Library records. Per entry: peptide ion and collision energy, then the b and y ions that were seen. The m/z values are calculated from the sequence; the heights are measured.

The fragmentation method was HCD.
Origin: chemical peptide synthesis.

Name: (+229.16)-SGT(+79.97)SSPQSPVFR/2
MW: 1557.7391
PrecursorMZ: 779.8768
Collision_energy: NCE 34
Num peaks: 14
175.119 759 y1
317.202 310 b1
322.187 130 y2
374.224 200 b2
518.309 420 y4
555.238 80 b3
605.341 200 y5
642.270 40 b4
729.302 120 b5
733.399 60 y6
830.452 859 y7
917.484 250 y8
954.413 50 b7
1004.516 999 y9

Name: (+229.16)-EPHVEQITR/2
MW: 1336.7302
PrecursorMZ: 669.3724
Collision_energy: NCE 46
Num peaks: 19
175.119 829 y1
276.167 150 y2
346.700 170 b4^2
359.213 999 b1
389.251 100 y3
411.221 290 b5^2
441.743 60 y7^2
456.266 310 b2
475.251 90 b6^2
517.309 370 y4
593.324 729 b3
646.352 270 y5
692.393 110 b4
745.420 290 y6
821.435 150 b5
882.479 130 y7
949.494 50 b6
979.532 589 y8
1163.626 30 b8

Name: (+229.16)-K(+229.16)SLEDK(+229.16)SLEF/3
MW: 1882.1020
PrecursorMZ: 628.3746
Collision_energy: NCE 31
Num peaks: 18
166.086 105 y1
294.218 131 b1^2
337.734 105 b2^2
394.276 184 b3^2
458.797 316 b4^2
516.310 999 b5^2
587.428 53 b1
694.939 105 b6^2
738.455 158 b7^2
794.997 184 b8^2
852.503 526 y5
859.519 210 b9^2
916.587 26 b4
967.530 184 y6
1031.614 105 b5
1096.572 158 y7
1209.656 53 y8
1296.688 131 y9

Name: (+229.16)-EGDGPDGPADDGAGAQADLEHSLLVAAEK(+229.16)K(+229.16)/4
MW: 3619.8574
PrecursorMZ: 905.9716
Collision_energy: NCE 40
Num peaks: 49
359.213 140 b1
367.270 60 y2^2
376.276 190 y1
416.234 70 b2
431.792 30 y3^2
467.310 90 y4^2
502.829 180 y5^2
518.664 40 y10^3
531.261 839 b3
552.363 200 y6^2
588.283 440 b4
599.373 10 y12^3
608.905 240 y7^2
637.715 10 y13^3
661.394 30 y14^3
665.447 210 y8^2
685.335 50 b5
708.963 400 y9^2
733.534 160 y2
746.767 10 y17^3
777.493 330 y10^2
789.453 10 y19^3
800.362 999 b6
842.014 120 y11^2
857.384 849 b7
862.576 140 y3
898.556 90 y12^2
933.613 230 y4
954.437 30 b8
956.069 90 y13^2
991.588 100 y14^2
1004.650 480 y5
1025.474 170 b9
1055.617 40 y15^2
1091.136 20 y16^2
1103.719 300 y6
1119.646 70 y17^2
1140.501 140 b10
1216.803 200 y7
1241.189 10 y20^2
1255.528 120 b11
1312.549 60 b12
1329.887 110 y8
1383.586 50 b13
1416.919 140 y9
1440.608 40 b14
1511.645 40 b15
1553.978 50 y10
1683.021 10 y11

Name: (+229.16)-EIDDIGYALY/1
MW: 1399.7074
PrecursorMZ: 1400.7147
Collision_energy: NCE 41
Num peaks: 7
359.213 529 b1
472.297 110 b2
587.324 380 b3
702.351 999 b4
815.435 90 b5
872.456 160 b6
1035.520 30 b7

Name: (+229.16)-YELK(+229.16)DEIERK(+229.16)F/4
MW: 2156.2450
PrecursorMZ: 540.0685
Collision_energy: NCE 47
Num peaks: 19
166.086 80 y1
340.226 100 y3^2
393.234 300 b1
461.290 120 y5^2
496.813 230 b4^2
522.276 719 b2
523.344 370 y2
525.811 230 y6^2
554.326 999 b5^2
583.324 70 y7^2
618.847 480 b6^2
635.360 240 b3
675.389 70 b7^2
679.445 50 y3
739.911 120 b8^2
808.488 40 y4
817.961 30 b9^2
1050.615 40 y6
1165.641 60 y7

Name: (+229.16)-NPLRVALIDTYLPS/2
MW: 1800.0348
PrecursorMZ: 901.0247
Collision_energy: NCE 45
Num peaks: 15
203.103 979 y2
344.213 549 b1
441.266 90 b2
497.324 150 b7^2
553.866 110 b8^2
554.350 150 b3
611.379 999 b9^2
661.903 60 b10^2
710.451 90 b4
809.519 40 b5
880.557 50 b6
993.641 80 b7
1106.725 40 b8
1221.752 320 b9
1457.836 70 y13

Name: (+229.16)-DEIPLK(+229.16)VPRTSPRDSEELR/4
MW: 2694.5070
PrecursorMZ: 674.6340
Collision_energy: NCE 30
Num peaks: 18
175.119 360 y1
288.203 999 y2
345.197 160 b1
417.246 80 y3
474.240 160 b2
577.863 80 b6^2
587.324 80 b3
627.397 80 b7^2
633.320 160 y5
650.063 160 b13^3
688.405 240 b14^3
703.737 120 y16^3
741.432 120 y17^3
748.347 80 y6
760.430 160 b16^3
784.446 80 y18^3
803.444 919 b17^3
841.139 240 b18^3

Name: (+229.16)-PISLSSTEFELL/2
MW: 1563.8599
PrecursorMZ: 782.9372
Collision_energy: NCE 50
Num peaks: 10
132.102 90 y1
245.186 440 y2
327.223 30 b1
440.307 999 b2
527.339 709 b3
640.423 330 b4
727.455 220 b5
814.487 70 b6
915.535 40 b7
1044.578 30 b8

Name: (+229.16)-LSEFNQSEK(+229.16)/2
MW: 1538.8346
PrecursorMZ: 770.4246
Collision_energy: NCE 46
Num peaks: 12
343.254 999 b1
376.276 569 y1
430.286 769 b2
505.318 170 y2
559.329 919 b3
592.350 280 y3
706.397 260 b4
720.409 60 y4
820.440 240 b5
834.452 60 y5
948.499 80 b6
981.520 30 y6

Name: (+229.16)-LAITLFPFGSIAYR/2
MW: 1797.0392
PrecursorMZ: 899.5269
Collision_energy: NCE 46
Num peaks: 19
175.119 450 y1
338.182 80 y2
343.254 969 b1
409.219 90 y3
414.291 999 b2
522.303 50 y4
527.375 410 b3
609.336 30 y5
628.423 519 b4
666.357 50 y6
741.507 240 b5
813.425 20 y7
888.576 110 b6
910.478 130 y8
1057.547 50 y9
1170.631 20 y10
1271.678 30 y11
1384.762 10 y12
1455.799 20 y13

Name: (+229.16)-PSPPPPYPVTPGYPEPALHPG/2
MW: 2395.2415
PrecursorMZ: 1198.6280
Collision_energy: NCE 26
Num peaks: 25
173.092 40 y2
310.151 230 y3
414.255 490 b2
423.235 30 y4
511.308 40 b3
591.325 270 y6
608.361 40 b4
817.420 170 y8
894.951 50 y17^2
943.478 20 y18^2
965.529 180 b7
980.484 20 y9
992.004 390 y19^2
1112.586 999 b19^2
1134.558 180 y11
1161.112 20 b20^2
1161.651 120 b9
1235.605 40 y12
1262.698 280 b10
1416.772 20 b12
1431.727 70 y14
1579.836 130 b13
1788.896 10 y17
1885.948 30 y18
1983.001 30 y19